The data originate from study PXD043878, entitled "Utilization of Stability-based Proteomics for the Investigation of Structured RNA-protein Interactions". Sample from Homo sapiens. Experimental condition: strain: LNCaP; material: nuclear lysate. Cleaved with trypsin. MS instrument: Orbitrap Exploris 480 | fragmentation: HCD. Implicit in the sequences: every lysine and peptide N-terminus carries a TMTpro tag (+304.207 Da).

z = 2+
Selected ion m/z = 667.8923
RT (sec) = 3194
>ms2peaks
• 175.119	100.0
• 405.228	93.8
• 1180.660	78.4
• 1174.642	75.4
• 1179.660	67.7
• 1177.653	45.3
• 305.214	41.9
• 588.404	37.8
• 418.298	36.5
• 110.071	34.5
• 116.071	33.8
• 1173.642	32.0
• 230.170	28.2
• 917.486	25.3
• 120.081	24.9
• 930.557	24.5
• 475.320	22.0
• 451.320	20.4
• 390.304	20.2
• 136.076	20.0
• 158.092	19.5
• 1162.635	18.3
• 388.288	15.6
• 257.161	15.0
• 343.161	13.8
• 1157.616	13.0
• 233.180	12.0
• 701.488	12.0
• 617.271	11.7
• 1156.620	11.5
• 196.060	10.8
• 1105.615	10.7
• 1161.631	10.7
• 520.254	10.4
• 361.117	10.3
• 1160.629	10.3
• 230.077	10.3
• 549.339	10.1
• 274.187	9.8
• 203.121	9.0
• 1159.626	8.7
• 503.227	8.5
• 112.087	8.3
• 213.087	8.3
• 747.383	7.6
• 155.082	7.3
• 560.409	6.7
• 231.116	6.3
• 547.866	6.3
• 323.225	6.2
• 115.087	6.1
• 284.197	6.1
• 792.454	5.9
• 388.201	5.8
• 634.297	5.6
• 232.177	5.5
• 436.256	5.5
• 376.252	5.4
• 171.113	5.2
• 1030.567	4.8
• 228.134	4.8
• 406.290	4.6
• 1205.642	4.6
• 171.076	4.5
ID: IGLINDMVR
Confidence: 99%
Other possibilities: none found
PTMs: only the fixed ones
Precursor mass error: -0.9 ppm
Share of listed intensity explained: 44%
Backbone bonds with an ion: 8 of 8
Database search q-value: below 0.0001
Protein: Eukaryotic translation initiation factor 3 subunit A (EIF3A, Q14152)
Organism: Homo sapiens
Identified fragments: {"112.09": "imm(R-NH3)", "158.09": "y1-NH3", "175.12": "y1", "257.16": "y2-NH3", "274.19": "y2", "284.20": "internal GLI", "305.21": "cleaved tag", "343.16": "internal IND", "361.12": "internal NDM", "388.20": "y3-NH3", "390.30": "a1", "405.23": "y3", "418.30": "b1", "475.32": "b2", "503.23": "y4-NH3", "520.25": "y4", "560.41": "a3", "588.40": "b3", "617.27": "y5-NH3", "634.30": "y5", "701.49": "b4", "747.38": "y6", "917.49": "y8", "930.56": "b6"}